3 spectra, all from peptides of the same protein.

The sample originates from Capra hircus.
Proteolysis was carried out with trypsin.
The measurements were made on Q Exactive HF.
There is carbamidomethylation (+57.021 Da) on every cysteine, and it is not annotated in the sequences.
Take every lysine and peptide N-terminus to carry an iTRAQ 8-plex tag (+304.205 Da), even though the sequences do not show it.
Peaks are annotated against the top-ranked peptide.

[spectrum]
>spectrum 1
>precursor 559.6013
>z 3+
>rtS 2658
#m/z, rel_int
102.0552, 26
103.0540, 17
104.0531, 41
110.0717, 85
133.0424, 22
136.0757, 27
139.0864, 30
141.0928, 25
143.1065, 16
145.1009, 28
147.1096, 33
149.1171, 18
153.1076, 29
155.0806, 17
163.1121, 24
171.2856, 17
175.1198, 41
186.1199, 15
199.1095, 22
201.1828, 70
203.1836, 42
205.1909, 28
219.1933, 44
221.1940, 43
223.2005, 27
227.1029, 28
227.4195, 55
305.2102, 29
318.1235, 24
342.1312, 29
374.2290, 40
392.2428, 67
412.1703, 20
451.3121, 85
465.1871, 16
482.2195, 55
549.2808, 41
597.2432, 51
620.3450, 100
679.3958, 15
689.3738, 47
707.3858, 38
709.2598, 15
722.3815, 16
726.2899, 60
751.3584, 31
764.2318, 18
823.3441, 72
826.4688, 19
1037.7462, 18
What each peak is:
ion	m/z
y1 +R	175.1198
y3 +FC	482.2195
y4 +D	597.2432
y5 +E	726.2899
y6 +P	823.3441
y6++	412.1703
b1 +S	392.2428
b3 +LD	620.3450
b4 +S	707.3858
y2-NH3	318.1235
y3-NH3	465.1871
y5-NH3	709.2598
b4-H2O	689.3738
a4	679.3958
PED internal	342.1312
E immonium	102.0552
C(cam) immonium	133.0424
whole tag	305.2102
Leading candidate: SLDSFPEDFCR
Confidence in the match: 0.99

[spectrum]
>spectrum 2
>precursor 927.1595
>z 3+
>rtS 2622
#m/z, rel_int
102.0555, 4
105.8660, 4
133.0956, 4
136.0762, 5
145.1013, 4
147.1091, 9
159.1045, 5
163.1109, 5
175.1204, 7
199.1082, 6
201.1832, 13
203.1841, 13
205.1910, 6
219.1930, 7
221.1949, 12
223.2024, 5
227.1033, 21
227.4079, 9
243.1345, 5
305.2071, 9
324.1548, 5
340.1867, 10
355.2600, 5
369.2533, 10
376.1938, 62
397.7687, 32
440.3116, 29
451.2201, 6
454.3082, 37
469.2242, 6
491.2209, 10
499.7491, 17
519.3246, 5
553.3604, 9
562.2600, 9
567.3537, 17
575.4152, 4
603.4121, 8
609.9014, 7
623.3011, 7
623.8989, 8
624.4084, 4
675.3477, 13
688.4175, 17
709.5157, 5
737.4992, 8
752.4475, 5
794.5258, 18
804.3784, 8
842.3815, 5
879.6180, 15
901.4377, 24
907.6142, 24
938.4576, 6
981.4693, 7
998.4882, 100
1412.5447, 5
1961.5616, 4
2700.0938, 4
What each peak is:
ion	m/z
y1 +R	175.1204
y4 +GSG	376.1938
y5 +D	491.2209
y6 +A	562.2600
y7 +L	675.3477
y8 +E	804.3784
y9 +P	901.4377
y9++	451.2201
y10 +P	998.4882
y10++	499.7491
b1 +K	737.4992
b1++	369.2533
b2 +G	794.5258
b2++	397.7687
b3 +I	907.6142
b3++	454.3082
b5++ +PE	567.3537
b6++ +L	623.8989
b7++ +E	688.4175
b8++ +Q	752.4475
y10-NH3	981.4693
a1	709.5157
a3	879.6180
PE-CO internal	199.1082
PE internal	227.1033
EL internal	243.1345
PPE internal	324.1548
IPE internal	340.1867
PELE internal	469.2242
PPELAD internal	623.3011
E immonium	102.0555
Y immonium	136.0762
Leading candidate: KGIPELEQYDPPELADGSGR
Confidence in the match: 0.99

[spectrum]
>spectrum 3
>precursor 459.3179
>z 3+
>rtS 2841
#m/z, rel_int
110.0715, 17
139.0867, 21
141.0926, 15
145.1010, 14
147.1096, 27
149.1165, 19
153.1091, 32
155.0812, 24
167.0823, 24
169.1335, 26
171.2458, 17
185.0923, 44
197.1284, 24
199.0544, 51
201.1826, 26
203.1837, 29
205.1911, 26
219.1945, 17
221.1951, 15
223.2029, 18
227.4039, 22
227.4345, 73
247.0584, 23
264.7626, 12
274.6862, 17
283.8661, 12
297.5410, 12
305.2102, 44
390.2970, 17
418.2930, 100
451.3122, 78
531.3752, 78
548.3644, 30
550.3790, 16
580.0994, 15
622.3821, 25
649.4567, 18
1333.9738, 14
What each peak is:
ion	m/z
y1 +K	451.3122
y2 +V	550.3790
y3 +V	649.4567
b1 +I	418.2930
b2 +I	531.3752
a1	390.2970
whole tag	305.2102
Leading candidate: IIPVVVK
Confidence in the match: 0.98

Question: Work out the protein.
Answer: N-terminal kinase-like protein (SCYL1, A0A8C2RXX7).

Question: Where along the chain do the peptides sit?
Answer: KGIPELEQYDPPELADGSGR (176-195), SLDSFPEDFCR (300-310), IIPVVVK (350-356).

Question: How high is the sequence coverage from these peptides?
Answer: 38/807 residues (5%).